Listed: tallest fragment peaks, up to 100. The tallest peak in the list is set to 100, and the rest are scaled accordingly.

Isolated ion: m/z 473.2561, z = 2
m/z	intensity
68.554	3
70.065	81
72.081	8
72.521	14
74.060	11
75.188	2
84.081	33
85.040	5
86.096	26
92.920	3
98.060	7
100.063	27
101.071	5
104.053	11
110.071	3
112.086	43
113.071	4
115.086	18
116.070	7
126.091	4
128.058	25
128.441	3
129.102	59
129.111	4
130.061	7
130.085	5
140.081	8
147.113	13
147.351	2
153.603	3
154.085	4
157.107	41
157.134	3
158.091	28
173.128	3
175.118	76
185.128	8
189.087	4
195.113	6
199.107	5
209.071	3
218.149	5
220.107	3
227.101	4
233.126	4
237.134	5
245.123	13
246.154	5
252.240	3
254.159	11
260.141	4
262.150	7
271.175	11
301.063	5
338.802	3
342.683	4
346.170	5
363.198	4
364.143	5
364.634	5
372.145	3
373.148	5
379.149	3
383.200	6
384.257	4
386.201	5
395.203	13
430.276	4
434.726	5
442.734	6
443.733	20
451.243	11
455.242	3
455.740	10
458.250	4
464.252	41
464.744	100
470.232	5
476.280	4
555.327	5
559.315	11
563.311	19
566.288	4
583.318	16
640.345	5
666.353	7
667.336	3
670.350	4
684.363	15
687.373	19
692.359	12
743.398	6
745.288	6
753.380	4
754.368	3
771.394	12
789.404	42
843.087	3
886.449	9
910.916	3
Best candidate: RPESLTSR
Match confidence: high, 99%
Calculated mass: 944.5039 Da | Precursor mass error: -6.7 ppm | Cleavages seen: 7 of 7 | Species: Nitrospira moscoviensis
Matched peaks: [(70.065, "P immonium"), (74.060, "T immonium"), (86.096, "L/I immonium"), (112.086, "R-NH3 immonium"), (129.111, "a1"), (157.107, "y1-H2O"), (158.091, "y1-NH3"), (175.118, "y1"), (189.087, "internal-TS"), (199.107, "internal-PE-CO"), (227.101, "internal-PE"), (237.134, "b2-NH3"), (245.123, "y2-NH3"), (254.159, "b2"), (262.150, "y2"), (342.683, "b6²⁺"), (346.170, "y3-NH3"), (363.198, "y3"), (383.200, "b3"), (386.201, "b7²⁺"), (395.203, "y7²⁺"), (464.252, "prec-H2O²⁺"), (464.744, "prec-NH3²⁺"), (470.232, "b4"), (476.280, "y4"), (563.311, "y5"), (566.288, "b5-NH3"), (583.318, "b5"), (666.353, "b6-H2O"), (667.336, "b6-NH3"), (684.363, "b6"), (692.359, "y6"), (743.398, "a7"), (753.380, "b7-H2O"), (754.368, "b7-NH3"), (771.394, "b7"), (789.404, "y7")]

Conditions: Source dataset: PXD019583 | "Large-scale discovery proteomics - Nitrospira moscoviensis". The material is from Nitrospira moscoviensis. Conditions of this sample: run type: fraction series; strain: M-1; genome: NZ_CP011801.1; material: cells; medium: NOB mineral salts medium with nitrite; setting: membrane bioreactor, steady state; extract: soluble protein fraction, high pH reversed-phase fractionated; fraction: high pH fraction 2. Proteolysis: trypsin. Data acquired on Q Exactive.